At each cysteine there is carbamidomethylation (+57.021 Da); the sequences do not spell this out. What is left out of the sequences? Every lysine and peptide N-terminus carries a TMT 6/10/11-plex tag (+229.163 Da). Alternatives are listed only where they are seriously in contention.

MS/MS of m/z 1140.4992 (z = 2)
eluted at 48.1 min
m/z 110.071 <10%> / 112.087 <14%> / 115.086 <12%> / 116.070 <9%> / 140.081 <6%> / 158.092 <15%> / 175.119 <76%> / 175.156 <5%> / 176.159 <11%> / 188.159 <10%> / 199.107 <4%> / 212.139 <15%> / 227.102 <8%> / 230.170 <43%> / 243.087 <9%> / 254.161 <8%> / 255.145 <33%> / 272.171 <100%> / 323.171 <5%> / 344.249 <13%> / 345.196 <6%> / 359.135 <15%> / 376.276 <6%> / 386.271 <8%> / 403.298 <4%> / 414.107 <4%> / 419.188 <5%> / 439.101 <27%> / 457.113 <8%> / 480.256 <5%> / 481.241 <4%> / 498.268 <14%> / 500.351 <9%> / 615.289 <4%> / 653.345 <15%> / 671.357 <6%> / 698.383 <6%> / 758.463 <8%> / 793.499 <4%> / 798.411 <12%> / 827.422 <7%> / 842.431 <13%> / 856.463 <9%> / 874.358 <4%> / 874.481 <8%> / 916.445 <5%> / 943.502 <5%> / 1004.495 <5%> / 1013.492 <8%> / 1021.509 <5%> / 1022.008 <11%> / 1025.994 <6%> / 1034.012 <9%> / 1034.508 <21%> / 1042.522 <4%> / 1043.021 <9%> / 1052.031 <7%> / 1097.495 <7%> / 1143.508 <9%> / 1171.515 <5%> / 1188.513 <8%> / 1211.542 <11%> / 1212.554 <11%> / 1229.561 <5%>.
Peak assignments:
y1 +R: 175.119
y2 +P: 272.171
y4 +PE: 498.268
y6 +TV: 698.383
y7 +E: 827.422
y9 +GE: 1013.492
b1 +R: 386.271
y1-NH3: 158.092
y2-H2O: 254.161
y2-NH3: 255.145
y4-H2O: 480.256
y4-NH3: 481.241
y11-H3PO4: 1211.542
b4-H3PO4: 758.463
immonium R-NH3: 112.087
whole tag: 230.170
y11-H3PO4 isotope: 1212.554
Peptide call: RRFS[Phospho]DS[Phospho]EGEETVPEPR, probability 0.99
PTMs: phosphorylation on S4 and phosphorylation on S6; Formula: C86[13C]4H145N26[15N]O38P2; Calculated monoisotopic mass: 2278.9824 Da; Mass error: +0.7 ppm; Explained intensity: 48%; Bond coverage: 7 of 15; Protein: Battenin (CLN3, Q13286); Residues: 9-24; Protein's organism: Homo sapiens; Observed mass: 2278.984 Da; Order taken from the database: R2-E7, G8-E9, T11-V12, P13-E14

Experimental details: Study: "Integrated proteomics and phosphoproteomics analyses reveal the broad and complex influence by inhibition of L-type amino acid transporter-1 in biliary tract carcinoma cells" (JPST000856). Species: Homo sapiens. Recorded for this sample: strain: KKU-100; material: biliary tract cancer cells; extract: IMAC phosphopeptide enrichment. Enzyme: trypsin. The peptides were measured on Q Exactive.